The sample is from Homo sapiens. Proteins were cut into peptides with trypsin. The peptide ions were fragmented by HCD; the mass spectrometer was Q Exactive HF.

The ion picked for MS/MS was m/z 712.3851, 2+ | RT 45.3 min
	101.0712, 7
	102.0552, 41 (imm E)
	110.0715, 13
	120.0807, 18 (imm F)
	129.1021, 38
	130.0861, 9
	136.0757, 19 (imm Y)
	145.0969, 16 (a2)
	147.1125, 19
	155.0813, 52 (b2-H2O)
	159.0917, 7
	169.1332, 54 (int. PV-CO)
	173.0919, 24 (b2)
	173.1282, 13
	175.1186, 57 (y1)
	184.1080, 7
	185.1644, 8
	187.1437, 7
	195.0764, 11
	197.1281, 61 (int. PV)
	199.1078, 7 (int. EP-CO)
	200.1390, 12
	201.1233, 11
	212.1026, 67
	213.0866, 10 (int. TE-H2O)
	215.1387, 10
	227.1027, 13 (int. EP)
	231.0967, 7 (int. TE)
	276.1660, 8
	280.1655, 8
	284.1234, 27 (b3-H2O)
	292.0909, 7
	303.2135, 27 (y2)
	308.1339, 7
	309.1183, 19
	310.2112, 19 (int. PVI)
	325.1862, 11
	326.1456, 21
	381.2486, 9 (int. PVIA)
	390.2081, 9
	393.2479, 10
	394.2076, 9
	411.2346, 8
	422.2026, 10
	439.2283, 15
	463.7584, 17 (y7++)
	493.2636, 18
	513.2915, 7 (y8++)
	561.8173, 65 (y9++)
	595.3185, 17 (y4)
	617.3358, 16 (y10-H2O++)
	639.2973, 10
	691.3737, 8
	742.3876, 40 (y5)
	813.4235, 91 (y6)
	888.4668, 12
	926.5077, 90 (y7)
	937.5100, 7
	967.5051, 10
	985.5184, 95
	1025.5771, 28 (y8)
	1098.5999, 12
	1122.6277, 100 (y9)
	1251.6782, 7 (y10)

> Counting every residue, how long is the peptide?
Its length is 12 residues.

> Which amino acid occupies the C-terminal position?
It is arginine (R).

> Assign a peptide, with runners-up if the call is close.
1. ATEPVIAFYEKR (prob. 99%)
Likely also present: NPNLPPETVDSLK/2 at m/z 712.38, with y1 147.1125, b2 212.1026, b3 326.1456, b4 439.2283, y8 888.4668, y9 985.5184, y10 1098.5999